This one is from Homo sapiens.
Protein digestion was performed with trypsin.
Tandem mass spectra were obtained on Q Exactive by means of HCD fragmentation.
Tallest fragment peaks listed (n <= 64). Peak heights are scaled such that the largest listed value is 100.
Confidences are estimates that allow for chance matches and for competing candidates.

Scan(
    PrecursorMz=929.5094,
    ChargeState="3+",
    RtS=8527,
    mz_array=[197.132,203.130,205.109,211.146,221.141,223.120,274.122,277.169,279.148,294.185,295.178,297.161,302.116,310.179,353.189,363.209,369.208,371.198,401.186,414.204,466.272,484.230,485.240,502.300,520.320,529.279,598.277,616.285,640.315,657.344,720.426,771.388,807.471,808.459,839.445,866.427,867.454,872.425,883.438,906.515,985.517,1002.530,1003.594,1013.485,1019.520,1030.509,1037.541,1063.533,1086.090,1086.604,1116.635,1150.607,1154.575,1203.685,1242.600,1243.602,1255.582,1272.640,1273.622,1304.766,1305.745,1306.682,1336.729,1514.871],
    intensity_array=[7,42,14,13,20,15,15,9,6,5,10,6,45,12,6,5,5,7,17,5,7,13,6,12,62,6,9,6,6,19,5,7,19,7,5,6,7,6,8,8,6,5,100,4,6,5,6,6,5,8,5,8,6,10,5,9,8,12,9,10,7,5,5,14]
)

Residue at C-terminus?
Lysine [K].

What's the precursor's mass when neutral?
First m/z − 1.00728, then × 3: 2785.506 Da.

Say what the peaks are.
y2 = 310.18, y4 = 520.32, y6 = 720.43, y7 = 807.47, y9 = 1003.59, y9 2+ = 502.30, y12 = 1304.77, y14 = 1514.87, b2 = 302.12, b3 = 401.19, b5 = 616.29, b8 = 883.44, b9 = 1030.51, b4-H2O = 484.23, b5-H2O = 598.28, b8-NH3 = 866.43, b9-NH3 = 1013.49, b11-NH3 = 1255.58, a2 = 274.12, int PV = 197.13, int PL = 211.15, int PVSS = 371.20, int PGLFN = 529.28, int PGLFNQ = 657.34

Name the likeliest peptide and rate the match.
1. DWVTNPGLFNQPLTSLPVSSIPIYK 0.99

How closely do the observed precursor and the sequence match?
Theoretical m/z = 929.4970, thus error = +13.4 ppm.

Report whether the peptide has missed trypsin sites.
No, none.

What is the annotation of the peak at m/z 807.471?
m/z 807.471 corresponds to y7, i.e. the last 7 residues (SSIPIYK), charge 1+.

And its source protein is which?
NGFI-A-binding protein 1 (NAB1, Q13506), residues 74 to 98.